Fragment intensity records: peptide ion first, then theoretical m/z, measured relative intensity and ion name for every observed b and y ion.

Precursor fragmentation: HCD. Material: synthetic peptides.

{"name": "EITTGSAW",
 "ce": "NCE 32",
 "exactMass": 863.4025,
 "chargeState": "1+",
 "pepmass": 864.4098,
 "x": [660.320, 622.283, 589.283, 521.235, 502.251, 420.188, 344.182, 276.134, 243.134, 205.097],
 "y": [18, 28, 22, 41, 18, 20, 40, 85, 100, 99],
 "label": ["b7", "y6", "b6", "y5", "b5", "y4", "b3", "y2", "b2", "y1"]}

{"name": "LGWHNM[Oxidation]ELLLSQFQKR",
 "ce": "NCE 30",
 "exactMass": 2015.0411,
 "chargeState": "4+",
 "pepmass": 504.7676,
 "x": [1110.540, 1019.600, 997.456, 906.516, 884.372, 830.435, 793.432, 761.906, 755.329, 706.399, 704.884, 634.993, 631.367, 615.986, 614.650, 578.341, 566.846, 555.774, 553.959, 510.303, 499.232, 453.761, 442.690, 431.272, 397.219, 378.168, 353.703, 303.214, 289.674, 216.140, 175.119, 171.113],
 "y": [3, 11, 26, 46, 33, 4, 100, 22, 3, 38, 4, 75, 11, 25, 9, 47, 26, 4, 46, 70, 18, 69, 28, 15, 47, 2, 4, 8, 3, 2, 22, 16],
 "label": ["b9", "y8", "b8", "y7", "b7", "y13²⁺", "y6", "y12²⁺", "b6", "y5", "y11²⁺", "y15³⁺", "y10²⁺", "y14³⁺", "b15³⁺", "y4", "y9²⁺", "b9²⁺", "y13³⁺", "y8²⁺", "b8²⁺", "y7²⁺", "b7²⁺", "y3", "y6²⁺", "b6²⁺", "y5²⁺", "y2", "y4²⁺", "y3²⁺", "y1", "b2"]}

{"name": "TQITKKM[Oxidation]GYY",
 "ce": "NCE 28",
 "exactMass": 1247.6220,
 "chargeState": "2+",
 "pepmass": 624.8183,
 "x": [1067.555, 1019.523, 906.439, 904.492, 847.471, 805.391, 700.435, 677.296, 574.294, 549.201, 534.281, 510.265, 453.723, 444.245, 424.239, 402.166, 345.145, 343.198, 230.114, 182.081],
 "y": [2, 50, 43, 3, 4, 11, 5, 13, 9, 3, 22, 22, 2, 6, 2, 1, 5, 17, 100, 6],
 "label": ["b9", "y8", "y7", "b8", "b7", "y6", "b6", "y5", "y9²⁺", "y4", "b9²⁺", "y8²⁺", "y7²⁺", "b4", "b7²⁺", "y3", "y2", "b3", "b2", "y1"]}

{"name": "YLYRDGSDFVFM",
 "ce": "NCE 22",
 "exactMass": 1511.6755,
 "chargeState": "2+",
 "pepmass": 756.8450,
 "x": [1363.632, 1236.535, 1216.563, 1117.495, 970.427, 682.320, 608.785, 596.319, 559.251, 485.717, 396.195, 297.127, 277.155, 150.058],
 "y": [5, 3, 68, 17, 5, 14, 28, 2, 19, 1, 4, 100, 3, 10],
 "label": ["b11", "y10", "b10", "b9", "b8", "b11²⁺", "b10²⁺", "b4", "b9²⁺", "b8²⁺", "y3", "y2", "b2", "y1"]}

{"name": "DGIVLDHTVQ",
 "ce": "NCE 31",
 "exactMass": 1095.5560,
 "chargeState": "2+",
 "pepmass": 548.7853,
 "x": [950.494, 851.426, 811.431, 750.378, 712.362, 599.278, 484.251, 406.219, 385.208, 347.193, 286.140, 246.145, 173.056, 147.076],
 "y": [8, 15, 97, 5, 58, 30, 18, 5, 16, 4, 100, 4, 10, 76],
 "label": ["b9", "b8", "y7", "b7", "y6", "y5", "y4", "y7²⁺", "b4", "y3", "b3", "y2", "b2", "y1"]}

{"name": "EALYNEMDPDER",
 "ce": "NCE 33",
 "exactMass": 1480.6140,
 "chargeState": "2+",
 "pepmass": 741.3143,
 "x": [1281.542, 1168.458, 1005.394, 891.351, 762.309, 631.268, 516.241, 477.234, 446.179, 314.171, 304.162, 201.087, 175.119],
 "y": [4, 30, 49, 23, 27, 18, 100, 1, 1, 19, 58, 49, 14],
 "label": ["y10", "y9", "y8", "y7", "y6", "y5", "y4", "b4", "y7²⁺", "b3", "y2", "b2", "y1"]}

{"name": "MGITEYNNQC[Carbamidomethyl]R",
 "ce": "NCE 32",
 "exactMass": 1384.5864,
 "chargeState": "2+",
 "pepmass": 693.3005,
 "x": [1254.553, 1197.532, 1084.448, 983.400, 854.357, 691.294, 577.251, 542.727, 532.244, 463.208, 427.682, 403.201, 335.150, 302.153, 189.069, 175.119],
 "y": [16, 6, 100, 57, 80, 40, 15, 3, 3, 8, 3, 6, 10, 14, 28, 9],
 "label": ["y10", "y9", "y8", "y7", "y6", "y5", "y4", "y8²⁺", "b5", "y3", "y6²⁺", "b4", "y2", "b3", "b2", "y1"]}

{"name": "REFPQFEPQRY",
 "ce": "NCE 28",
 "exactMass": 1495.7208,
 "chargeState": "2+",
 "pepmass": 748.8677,
 "x": [1340.627, 1211.584, 1159.553, 1064.516, 967.463, 934.442, 839.405, 805.399, 692.336, 658.331, 606.296, 563.294, 532.762, 433.219, 403.203, 338.182, 286.151, 182.081],
 "y": [12, 16, 8, 19, 2, 100, 7, 12, 3, 67, 3, 80, 6, 17, 2, 4, 12, 3],
 "label": ["y10", "y9", "b9", "y8", "y7", "b7", "y6", "b6", "y5", "b5", "y9²⁺", "y4", "y8²⁺", "b3", "b6²⁺", "y2", "b2", "y1"]}

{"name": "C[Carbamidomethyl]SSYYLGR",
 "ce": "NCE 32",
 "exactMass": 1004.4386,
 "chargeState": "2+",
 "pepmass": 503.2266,
 "x": [845.415, 758.383, 671.351, 508.288, 345.224, 335.102, 248.070, 232.140, 175.119],
 "y": [43, 100, 38, 56, 24, 11, 17, 20, 9],
 "label": ["y7", "y6", "y5", "y4", "y3", "b3", "b2", "y2", "y1"]}

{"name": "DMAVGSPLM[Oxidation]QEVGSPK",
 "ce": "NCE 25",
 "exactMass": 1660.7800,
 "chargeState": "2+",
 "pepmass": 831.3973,
 "x": [1344.683, 1245.614, 1188.593, 1101.561, 1004.508, 891.424, 773.884, 771.371, 744.389, 708.364, 672.845, 623.311, 616.330, 594.800, 561.234, 551.284, 487.287, 474.202, 446.216, 417.180, 388.219, 331.198, 318.112, 247.075, 244.166, 147.113],
 "y": [6, 68, 15, 64, 5, 7, 7, 3, 4, 19, 36, 10, 4, 13, 21, 25, 4, 10, 2, 28, 12, 5, 100, 22, 18, 5],
 "label": ["y13", "y12", "y11", "y10", "y9", "y8", "y15²⁺", "b8", "y7", "y14²⁺", "y13²⁺", "y12²⁺", "y6", "y11²⁺", "b6", "y10²⁺", "y5", "b5", "y8²⁺", "b4", "y4", "y3", "b3", "b2", "y2", "y1"]}